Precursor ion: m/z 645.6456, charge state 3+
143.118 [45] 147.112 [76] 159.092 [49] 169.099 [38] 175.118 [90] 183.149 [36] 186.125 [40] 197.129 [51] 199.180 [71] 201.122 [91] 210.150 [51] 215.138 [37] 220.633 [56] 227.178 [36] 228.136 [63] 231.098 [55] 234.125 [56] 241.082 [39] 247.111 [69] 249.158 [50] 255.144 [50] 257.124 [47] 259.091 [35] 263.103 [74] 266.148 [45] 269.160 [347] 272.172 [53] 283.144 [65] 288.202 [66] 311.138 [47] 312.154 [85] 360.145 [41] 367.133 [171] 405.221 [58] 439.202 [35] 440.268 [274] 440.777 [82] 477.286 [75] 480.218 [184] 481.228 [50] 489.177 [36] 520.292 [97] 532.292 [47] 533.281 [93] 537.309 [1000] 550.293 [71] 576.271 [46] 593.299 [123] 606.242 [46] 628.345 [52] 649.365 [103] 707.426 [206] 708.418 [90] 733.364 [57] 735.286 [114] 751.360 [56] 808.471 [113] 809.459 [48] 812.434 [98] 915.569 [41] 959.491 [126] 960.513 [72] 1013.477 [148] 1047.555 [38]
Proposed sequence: M[Oxidation]VTEEEIQFYVQQFK (prob. 90%)
Theoretical neutral mass: 1933.9132 Da
Intensity explained: 12%
Bonds covered: 8 of 14
Organism: Homo sapiens
Observed mass: 1933.915 Da
Order not fixed by the main ion series: M1-V2, T3-E5, I7-Q8, Q12-F14
Fragment matches: y(1) = 147.112 | y(4) = 550.293 | y(5) = 649.365 | y(6) = 812.434 | y(7) = 959.491 | b(2) = 247.111 | b(5) = 606.242 | b(6) = 735.286
Probably mixed in: DNHLLGTFDLTGIPPAPR (3+), giving y(1) = 175.118 | y(2) = 272.172 | b(3) = 367.133 | b(4) = 480.218 | y(5) = 537.309 | b(5) = 593.299

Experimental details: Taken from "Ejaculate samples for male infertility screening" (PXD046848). Taxonomy: Homo sapiens. The study compares the proteome of whole ejaculate with the proteomes of seminal plasma and spermatozoa separated from the same ejaculate. The aim is to judge whether ejaculate can serve as a simple specimen for protein markers of male fertility. Semen came from three healthy normozoospermic fertile donors; each fraction was measured by label-free shotgun proteomics with technical replicate injections. Recorded for this sample: material: spermatozoa; clinical group: healthy normozoospermic fertile. Protein digestion was performed with trypsin. Instrument for these spectra: Q Exactive HF.